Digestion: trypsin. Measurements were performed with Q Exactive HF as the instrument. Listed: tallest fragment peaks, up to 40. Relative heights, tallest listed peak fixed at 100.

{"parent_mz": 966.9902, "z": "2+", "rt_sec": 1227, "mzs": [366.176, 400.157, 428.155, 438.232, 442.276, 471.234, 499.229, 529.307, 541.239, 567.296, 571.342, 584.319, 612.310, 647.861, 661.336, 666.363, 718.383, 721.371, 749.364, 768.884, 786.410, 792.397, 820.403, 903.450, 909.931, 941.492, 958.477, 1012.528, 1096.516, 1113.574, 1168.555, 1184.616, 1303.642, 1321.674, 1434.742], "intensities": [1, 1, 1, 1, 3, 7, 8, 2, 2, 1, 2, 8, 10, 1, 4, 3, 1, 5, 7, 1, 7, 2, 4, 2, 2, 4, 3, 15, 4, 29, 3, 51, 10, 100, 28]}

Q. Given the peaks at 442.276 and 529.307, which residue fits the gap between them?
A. The spacing of 87.031 matches serine (S), whose residue mass is 87.032.

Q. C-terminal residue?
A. Arginine, R.

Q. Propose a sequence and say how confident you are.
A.
1. VFDHLHATAFQHSPLGR - confident

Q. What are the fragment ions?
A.
| m/z | ion |
|---|---|
| 1321.67 | y12 |
| 1184.62 | y11 |
| 1113.57 | y10 |
| 1434.74 | y13 |
| 1012.53 | y9 |
| 612.31 | b5 |
| 1303.64 | y12-H2O |
| 584.32 | a5 |
| 499.23 | b4 |
| 471.23 | a4 |
| 786.41 | y14^2 |
| 749.36 | b6 |
| 721.37 | a6 |
| 661.34 | y12^2 |
| 820.40 | b7 |
| 941.49 | y8 |
| 666.36 | y6 |
| 958.48 | precursor-NH3^2 |
| 442.28 | y4 |
| 903.45 | b8-H2O |
| 529.31 | y5 |
| 366.18 | int DHL |
| 400.16 | int FDH |

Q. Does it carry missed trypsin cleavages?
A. No site was missed.

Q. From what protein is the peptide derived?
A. mitochondrial processing peptidase (PPAR00522_LOCUS13793, A0A7S0V6E6, Polytomella parva), residues 194 to 210.

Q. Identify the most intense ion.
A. Assignment for m/z 1321.674: y12, i.e. the last 12 residues (HATAFQHSPLGR), charge 1+.